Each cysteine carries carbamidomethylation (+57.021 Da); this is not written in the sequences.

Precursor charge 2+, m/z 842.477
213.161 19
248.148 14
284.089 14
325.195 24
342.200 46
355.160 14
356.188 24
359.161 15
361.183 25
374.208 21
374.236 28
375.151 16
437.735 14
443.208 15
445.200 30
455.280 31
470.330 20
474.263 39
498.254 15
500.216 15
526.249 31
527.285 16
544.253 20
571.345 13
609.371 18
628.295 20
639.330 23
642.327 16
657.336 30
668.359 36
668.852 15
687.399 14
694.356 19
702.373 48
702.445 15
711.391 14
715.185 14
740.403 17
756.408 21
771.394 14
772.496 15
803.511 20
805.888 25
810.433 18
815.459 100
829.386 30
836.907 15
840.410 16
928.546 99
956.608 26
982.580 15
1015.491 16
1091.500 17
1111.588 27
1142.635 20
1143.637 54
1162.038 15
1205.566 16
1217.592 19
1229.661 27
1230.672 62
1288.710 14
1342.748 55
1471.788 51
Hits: {"VIELSDVILEVLDAR": "confident"}
Modifications: none
Chemical formula: C75H130N18O25
Calculated mass: 1682.9455 Da
Explained intensity: 40%
Backbone bonds with an ion: 10 of 14
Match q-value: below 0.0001
Matched peaks: y7 (815.459), y8 (928.546), y12 (1342.748), y13 (1471.788), y6 (702.373), b3 (342.200), y4 (474.263), b4 (455.280), b6 (657.336), y11 (1229.661), y3 (361.183), b6-18 (639.330), b7 (756.408), y10 (1142.635), b2 (213.161), b9 (982.580)

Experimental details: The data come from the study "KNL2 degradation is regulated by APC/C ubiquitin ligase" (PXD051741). Derived from Arabidopsis thaliana. enzyme=trypsin. These spectra were measured on maXis.